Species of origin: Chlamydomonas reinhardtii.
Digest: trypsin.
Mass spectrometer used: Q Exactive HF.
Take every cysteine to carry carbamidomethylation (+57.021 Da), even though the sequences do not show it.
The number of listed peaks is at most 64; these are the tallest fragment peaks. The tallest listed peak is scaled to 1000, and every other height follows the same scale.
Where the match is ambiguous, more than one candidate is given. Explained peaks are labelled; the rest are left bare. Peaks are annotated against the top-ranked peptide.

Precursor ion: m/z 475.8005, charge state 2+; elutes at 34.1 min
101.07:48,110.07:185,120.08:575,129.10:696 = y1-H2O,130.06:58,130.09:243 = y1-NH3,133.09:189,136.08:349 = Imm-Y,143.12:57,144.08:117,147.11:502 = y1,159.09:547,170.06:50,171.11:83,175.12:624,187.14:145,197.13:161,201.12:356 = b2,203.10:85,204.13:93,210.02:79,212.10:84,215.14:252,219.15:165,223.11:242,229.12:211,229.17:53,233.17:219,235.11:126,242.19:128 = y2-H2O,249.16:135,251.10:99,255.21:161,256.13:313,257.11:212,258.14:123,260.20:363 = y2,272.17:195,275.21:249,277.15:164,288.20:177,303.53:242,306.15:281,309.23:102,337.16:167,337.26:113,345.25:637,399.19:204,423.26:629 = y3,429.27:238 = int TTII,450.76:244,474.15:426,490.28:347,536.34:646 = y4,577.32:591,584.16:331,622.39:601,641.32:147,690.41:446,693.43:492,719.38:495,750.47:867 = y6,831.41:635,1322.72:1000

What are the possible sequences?
VTTIIYLK [99%]